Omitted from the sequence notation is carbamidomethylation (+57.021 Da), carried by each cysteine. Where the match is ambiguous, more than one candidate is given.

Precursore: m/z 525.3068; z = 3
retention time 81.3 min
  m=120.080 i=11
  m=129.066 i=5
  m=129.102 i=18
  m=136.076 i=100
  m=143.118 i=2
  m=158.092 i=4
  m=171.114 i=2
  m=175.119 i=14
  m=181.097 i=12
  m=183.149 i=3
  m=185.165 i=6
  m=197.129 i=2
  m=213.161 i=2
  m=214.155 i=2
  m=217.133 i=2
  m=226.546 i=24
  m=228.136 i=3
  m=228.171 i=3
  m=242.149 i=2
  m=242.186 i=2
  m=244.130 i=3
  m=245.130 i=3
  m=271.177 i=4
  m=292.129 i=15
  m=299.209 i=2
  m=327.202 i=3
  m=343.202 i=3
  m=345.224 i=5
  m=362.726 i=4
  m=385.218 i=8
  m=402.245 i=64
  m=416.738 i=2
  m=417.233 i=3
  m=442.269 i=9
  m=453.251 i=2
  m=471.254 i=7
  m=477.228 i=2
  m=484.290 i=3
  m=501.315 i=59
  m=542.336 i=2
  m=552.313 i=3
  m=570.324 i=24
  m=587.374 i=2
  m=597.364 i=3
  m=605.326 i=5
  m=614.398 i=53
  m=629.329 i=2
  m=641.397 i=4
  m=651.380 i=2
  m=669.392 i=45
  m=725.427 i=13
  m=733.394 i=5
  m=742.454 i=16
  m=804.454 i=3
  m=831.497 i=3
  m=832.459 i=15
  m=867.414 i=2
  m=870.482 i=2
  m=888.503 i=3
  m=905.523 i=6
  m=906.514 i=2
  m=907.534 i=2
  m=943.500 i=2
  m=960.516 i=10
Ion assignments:
ion	m/z
y1	175.119
y3	345.224
y4	402.245
y5	501.315
y6	614.398
y7	742.454
y8	905.523
b2	129.066
b3	228.136
b5	471.254
b6	570.324
b7	669.392
b8	832.459
b9	960.516
y1-17	158.092
y2-17	271.177
y4-17	385.218
y5-17	484.290
y7-17	725.427
y8-17	888.503
b5-18	453.251
b6-18	552.313
b7-18	651.380
a7	641.397
int AV-28	143.118
int AV	171.114
int LV-28	185.165
int LV	213.161
int QL-28	214.155
int VK	228.171
int QL	242.149
int KD	244.130
int YQ	292.129
int AVK	299.209
int LVGG	327.202
int VKDV	442.269
Y immonium	136.076
Best candidate: GAVKDVVYQLVGGLR, 0.99
Mods: none | Molecular formula: C71H120N20O20 | Mass error: -0.1 ppm | Explained intensity: 80% | Bonds covered: 11 of 14 | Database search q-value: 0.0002 | Protein: Inosine-5'-monophosphate dehydrogenase (guaB, H9UAF1) | Species: Fervidobacterium pennivorans | Neutral mass: 1572.899 Da | Order not shown by the fragments: G1-A2, K4-D5, G13-L14

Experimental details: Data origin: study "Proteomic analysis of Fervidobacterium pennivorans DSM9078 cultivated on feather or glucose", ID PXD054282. The sample under study is from Fervidobacterium pennivorans DSM 9078. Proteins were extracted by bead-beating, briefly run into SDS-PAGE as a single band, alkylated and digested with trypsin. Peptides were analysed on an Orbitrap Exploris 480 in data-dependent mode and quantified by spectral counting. Conditions of this sample: strain: DSM 9078; genome: CP003260. Protein cleavage by trypsin. Instrument = Orbitrap Exploris 480.